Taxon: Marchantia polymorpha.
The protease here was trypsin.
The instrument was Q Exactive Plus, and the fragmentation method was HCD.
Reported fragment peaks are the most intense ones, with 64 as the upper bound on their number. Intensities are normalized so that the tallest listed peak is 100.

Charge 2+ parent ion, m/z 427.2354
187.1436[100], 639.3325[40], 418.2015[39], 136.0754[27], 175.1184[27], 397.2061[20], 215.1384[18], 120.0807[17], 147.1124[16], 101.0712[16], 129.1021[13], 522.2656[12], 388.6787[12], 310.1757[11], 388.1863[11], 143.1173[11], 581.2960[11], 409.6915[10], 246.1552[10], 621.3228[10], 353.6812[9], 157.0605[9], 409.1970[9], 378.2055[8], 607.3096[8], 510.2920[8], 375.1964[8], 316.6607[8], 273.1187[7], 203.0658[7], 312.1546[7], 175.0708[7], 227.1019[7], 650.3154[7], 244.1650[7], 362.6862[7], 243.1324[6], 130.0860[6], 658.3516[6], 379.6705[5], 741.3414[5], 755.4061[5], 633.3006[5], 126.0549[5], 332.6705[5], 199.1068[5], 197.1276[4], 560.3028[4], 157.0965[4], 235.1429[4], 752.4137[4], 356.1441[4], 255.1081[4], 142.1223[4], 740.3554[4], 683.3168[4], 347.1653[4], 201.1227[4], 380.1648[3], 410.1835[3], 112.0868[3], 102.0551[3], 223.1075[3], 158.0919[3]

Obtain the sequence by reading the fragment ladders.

For precursor m/z 427.2354 and charge 2+: neutral mass 852.456 Da.

y ladder (C-terminus first), start = water + proton (19.018):
y1 147.1124: +128.0946 = K
y2 310.1757: +163.0633 = Y
y3 397.2061: +87.0304 = S
y4 510.2920: +113.0859 = L/I
y5 639.3325: +129.0405 = E
y6 752.4137: +113.0812 = L/I
How far from the last y ion to MH+? 101.05 = T

matched_peptide = TIEISYK; calculated_mass = 852.459 Da. These steps cannot tell L from I.

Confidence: 99%
Peak labels:
| m/z | ion |
|---|---|
| 147.1124 | y1 |
| 310.1757 | y2 |
| 397.2061 | y3 |
| 510.2920 | y4 |
| 639.3325 | y5 |
| 752.4137 | y6 |
| 215.1384 | b2 |
| 129.1021 | y1-18 |
| 130.0860 | y1-17 |
| 621.3228 | y5-18 |
| 197.1276 | b2-18 |
| 187.1436 | a2 |
| 102.0551 | imm(E) |
| 136.0754 | imm(Y) |